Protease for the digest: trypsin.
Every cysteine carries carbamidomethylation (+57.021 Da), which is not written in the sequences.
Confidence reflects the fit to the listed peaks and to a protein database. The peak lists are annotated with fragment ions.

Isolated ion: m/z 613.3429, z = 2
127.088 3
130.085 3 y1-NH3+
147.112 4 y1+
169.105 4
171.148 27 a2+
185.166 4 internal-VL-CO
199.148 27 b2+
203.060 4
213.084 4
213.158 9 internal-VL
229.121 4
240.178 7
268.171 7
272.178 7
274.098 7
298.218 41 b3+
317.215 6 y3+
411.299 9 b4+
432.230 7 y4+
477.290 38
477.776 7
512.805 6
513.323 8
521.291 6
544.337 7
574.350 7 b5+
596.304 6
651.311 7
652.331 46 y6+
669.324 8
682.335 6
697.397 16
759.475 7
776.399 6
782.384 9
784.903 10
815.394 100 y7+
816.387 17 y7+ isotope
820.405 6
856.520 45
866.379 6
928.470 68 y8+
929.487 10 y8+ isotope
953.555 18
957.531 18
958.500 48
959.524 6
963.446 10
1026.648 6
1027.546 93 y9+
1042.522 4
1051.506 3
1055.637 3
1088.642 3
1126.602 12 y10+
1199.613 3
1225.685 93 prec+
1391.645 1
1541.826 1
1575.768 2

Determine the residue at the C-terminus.
Lysine (K).

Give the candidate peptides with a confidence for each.
* VVVLYGYDAVK (prob. 99%)

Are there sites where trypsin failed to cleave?
Count: 0.

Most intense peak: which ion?
Ion y7+ is the peak at m/z 815.394: the last 7 residues (YGYDAVK), charge 1+.